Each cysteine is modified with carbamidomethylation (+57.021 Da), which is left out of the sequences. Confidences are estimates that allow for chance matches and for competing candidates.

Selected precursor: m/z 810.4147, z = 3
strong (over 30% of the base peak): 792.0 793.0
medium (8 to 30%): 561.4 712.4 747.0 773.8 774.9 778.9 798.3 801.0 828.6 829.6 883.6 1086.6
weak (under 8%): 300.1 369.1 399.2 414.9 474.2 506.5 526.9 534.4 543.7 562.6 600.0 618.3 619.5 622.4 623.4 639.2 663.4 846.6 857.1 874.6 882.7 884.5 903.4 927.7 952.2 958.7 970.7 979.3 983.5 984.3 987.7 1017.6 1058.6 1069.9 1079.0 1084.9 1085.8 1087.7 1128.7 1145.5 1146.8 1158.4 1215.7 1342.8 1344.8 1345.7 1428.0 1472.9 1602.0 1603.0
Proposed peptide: NAM(+15.99)EGLLELVEEQEPIGSTVVR - secure, 99%
Mods: oxidation on M3
Formula: C103H173N27O38S
Theoretical neutral mass: 2428.2156 Da
Intensity explained: 38%
Bond coverage: 10 of 21
Observed mass: 2428.222 Da
Residues whose order the peaks leave open: A2-E8, L9-V10, P15-I16, T19-R22
Annotation: 792.0 b14-H2O²⁺ | 828.6 y8 | 778.9 y14²⁺ | 829.6 y8 iso1 | 1086.6 b10 | 561.4 y5 | 618.3 y6 | 474.2 y4 | 874.6 b8 | 1087.7 b10 iso1 | 1215.7 b11 | 1058.6 a10 | 414.9 y8²⁺ | 1603.0 b14 iso1 | 1344.8 b12 | 1158.4 y21²⁺ | 1602.0 b14 | 1472.9 b13

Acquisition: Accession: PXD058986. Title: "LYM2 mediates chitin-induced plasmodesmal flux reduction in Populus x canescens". The sample was sourced from Populus tremula x Populus alba. Experimental condition: strain: INRA 717-1B4; material: leaf; extract: chitin bead affinity pull-down, SDS-PAGE gel slice in-gel tryptic digest. The peptides come from proteins digested with trypsin. Instrument = LTQ Orbitrap Velos. Fragments were measured at unit resolution, so match them within 0.5 m/z.